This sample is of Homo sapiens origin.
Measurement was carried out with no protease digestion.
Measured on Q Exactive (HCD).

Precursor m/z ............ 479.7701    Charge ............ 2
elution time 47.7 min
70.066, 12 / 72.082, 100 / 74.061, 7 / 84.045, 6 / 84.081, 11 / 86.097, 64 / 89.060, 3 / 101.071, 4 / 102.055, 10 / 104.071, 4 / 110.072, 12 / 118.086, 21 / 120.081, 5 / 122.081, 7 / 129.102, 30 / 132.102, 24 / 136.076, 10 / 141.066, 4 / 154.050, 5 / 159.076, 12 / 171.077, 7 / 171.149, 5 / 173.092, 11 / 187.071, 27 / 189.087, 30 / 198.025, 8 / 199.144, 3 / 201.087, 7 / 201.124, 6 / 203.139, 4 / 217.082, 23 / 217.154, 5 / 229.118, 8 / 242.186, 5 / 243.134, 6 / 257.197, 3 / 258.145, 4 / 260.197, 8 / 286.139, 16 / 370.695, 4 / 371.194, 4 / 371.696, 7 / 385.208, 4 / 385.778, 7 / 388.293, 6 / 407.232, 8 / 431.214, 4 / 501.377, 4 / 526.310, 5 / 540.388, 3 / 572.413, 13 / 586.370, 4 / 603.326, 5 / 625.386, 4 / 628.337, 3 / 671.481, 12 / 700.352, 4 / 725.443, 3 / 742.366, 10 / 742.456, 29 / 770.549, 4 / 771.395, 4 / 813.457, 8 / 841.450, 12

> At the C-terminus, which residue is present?
It is valine (V).

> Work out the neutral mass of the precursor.
Computed: 957.526 Da. Method: (m/z − 1.00728) × 2.

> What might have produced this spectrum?
1. SEGVRVNVV (prob. 99%)

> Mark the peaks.
imm. V at 72.082 | imm. E-H2O at 84.045 | imm. E at 102.055 | y1 at 118.086 | a2 at 189.087 | y2-H2O at 199.144 | b2 at 217.082 | y2 at 217.154 | b7++ at 371.696 | y5 at 586.370 | b6 at 628.337 | y7 at 742.456 | a8 at 813.457 | b8 at 841.450
Probable second peptide in the scan: GEVVALKKI, charge 2, m/z 478.81; its peaks: y1 at 132.102 | b2 at 187.071 | y2 at 260.197 | b3 at 286.139 | b4 at 385.208 | y3 at 388.293 | y4 at 501.377 | y5 at 572.413 | y6 at 671.481 | y7 at 770.549